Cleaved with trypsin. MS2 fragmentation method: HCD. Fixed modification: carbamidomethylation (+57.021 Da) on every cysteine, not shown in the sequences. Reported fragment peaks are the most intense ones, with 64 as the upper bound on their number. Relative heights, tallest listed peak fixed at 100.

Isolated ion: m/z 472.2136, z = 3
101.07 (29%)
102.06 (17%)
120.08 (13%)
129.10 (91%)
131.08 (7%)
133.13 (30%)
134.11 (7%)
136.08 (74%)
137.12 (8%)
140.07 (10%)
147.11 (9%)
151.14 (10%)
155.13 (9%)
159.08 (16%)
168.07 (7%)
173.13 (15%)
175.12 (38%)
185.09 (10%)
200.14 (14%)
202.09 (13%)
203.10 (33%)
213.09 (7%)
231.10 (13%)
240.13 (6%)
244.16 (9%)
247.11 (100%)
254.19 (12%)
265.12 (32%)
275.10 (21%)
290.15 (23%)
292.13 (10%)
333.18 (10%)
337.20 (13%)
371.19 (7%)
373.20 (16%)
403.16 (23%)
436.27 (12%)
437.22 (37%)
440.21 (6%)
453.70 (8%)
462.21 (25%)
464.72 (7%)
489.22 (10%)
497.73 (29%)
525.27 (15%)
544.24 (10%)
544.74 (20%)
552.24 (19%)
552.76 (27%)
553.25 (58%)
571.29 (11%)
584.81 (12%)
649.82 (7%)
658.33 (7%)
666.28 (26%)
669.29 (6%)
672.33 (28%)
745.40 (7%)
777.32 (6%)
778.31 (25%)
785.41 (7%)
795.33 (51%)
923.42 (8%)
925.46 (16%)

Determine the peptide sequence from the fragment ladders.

For precursor m/z 472.2136 and charge 3+: neutral mass 1413.619 Da.

Take water plus a proton (19.018) as the start and read the y series from the C-terminus:
y1 175.12: +156.10 = R
y2 290.15: +115.03 = D
y3 437.22: +147.07 = F
y4 552.24: +115.02 = D
y5 666.28: +114.04 = N
y6 795.33: +129.05 = E
y7 923.42: +128.09 = K
Delta (MH+ - last y): 491.21 = residues left unassigned

These singly charged ions give only part of the sequence: [491.21]KENDFDR.

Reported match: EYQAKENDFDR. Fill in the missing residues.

The gap of 491.21 is EYQA, calculated 491.202.
Peptide mass: 1413.616 Da (calculated).

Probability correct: 99%
Ion assignments: 175.12 = y1 +R, 290.15 = y2 +D, 437.22 = y3 +F, 552.24 = y4 +D, 666.28 = y5 +N, 795.33 = y6 +E, 923.42 = y7 +K, 462.21 = y7++, 497.73 = y8++ +A, 777.32 = y6-H2O, 453.70 = y7-NH3++, 489.22 = y8-NH3++, 552.76 = y9-H2O++, 553.25 = y9-NH3++, 275.10 = b2-H2O, 403.16 = b3-H2O, 102.06 = a1, 265.12 = a2, 200.14 = AK internal, 292.13 = YQ internal, 101.07 = Q immonium, 120.08 = F immonium, 136.08 = Y immonium